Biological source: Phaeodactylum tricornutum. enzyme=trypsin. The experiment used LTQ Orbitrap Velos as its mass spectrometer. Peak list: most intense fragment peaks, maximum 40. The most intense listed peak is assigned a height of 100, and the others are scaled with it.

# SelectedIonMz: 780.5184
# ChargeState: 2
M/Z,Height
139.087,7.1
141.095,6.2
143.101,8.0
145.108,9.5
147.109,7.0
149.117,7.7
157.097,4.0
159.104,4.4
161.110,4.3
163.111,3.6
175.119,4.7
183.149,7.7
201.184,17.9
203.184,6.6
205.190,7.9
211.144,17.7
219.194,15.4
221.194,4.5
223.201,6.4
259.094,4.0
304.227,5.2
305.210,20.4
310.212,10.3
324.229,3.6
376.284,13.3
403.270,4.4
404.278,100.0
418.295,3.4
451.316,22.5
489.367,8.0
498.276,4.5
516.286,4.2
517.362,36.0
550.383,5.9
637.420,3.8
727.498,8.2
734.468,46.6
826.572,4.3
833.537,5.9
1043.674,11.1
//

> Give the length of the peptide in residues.
Length: 9 residues.

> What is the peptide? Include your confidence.
#1 (itraq8)-VIPLVPSVK(itraq8) [secure]

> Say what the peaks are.
404.278: b1
734.468: y4
517.362: b2
451.316: y1
305.210: intact tag
211.144: int IP
376.284: a1
1043.674: y7
310.212: int PLV
727.498: b4
489.367: a2
183.149: int IP-CO
833.537: y5
550.383: y2
826.572: b5
637.420: y3
324.229: int IPL

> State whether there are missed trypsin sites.
No site was missed.

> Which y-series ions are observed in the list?
y1, y2, y3, y4, y5 and y7.

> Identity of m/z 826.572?
The annotation at m/z 826.572 is b5, which stands for the first 5 residues (VIPLV), charge 1+.